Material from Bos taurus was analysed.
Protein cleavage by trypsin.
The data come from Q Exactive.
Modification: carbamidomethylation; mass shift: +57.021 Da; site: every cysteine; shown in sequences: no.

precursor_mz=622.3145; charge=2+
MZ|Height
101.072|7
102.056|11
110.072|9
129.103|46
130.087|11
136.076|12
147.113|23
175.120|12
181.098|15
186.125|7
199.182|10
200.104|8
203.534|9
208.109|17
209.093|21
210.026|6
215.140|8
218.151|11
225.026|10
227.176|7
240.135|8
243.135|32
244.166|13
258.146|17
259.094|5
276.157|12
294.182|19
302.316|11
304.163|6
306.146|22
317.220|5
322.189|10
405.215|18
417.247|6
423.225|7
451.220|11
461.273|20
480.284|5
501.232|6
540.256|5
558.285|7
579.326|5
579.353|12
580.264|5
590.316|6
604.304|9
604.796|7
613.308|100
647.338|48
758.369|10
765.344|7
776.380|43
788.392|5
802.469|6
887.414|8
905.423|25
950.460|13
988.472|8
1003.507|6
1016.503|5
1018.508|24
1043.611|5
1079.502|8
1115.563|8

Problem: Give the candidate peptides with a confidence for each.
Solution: QPLEEGEGKEK
Match confidence: almost certain, 99%

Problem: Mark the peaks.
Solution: parent-H2O^2 613.308, y6 647.338, y1-H2O 129.103, y7 776.380, internal LE 243.135, y8 905.423, y9 1018.508, y1 147.113, b2-NH3 209.093, y4 461.273, b2-H2O 208.109, y2-H2O 258.146, b9-H2O 950.460, y2 276.157, immonium E 102.056, b4-NH3 451.220, y1-NH3 130.087, y7-H2O 758.369, b10-H2O 1079.502, y10 1115.563, internal LE-CO 215.140, y8-H2O 887.414, internal GK 186.125, b7-H2O 765.344, y10^2 558.285, a1 101.072, y5 590.316, internal EE 259.094, b10-H2O^2 540.256, b5-NH3 580.264

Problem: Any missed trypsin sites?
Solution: Missed cleavages: 1; C-terminal to K9.

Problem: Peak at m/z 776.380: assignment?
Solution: For m/z 776.380, the assignment is y7: the last 7 residues (EGEGKEK), charge 1+.

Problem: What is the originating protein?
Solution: Major vault protein (MVP, Q3SYU9), residues 338 to 348.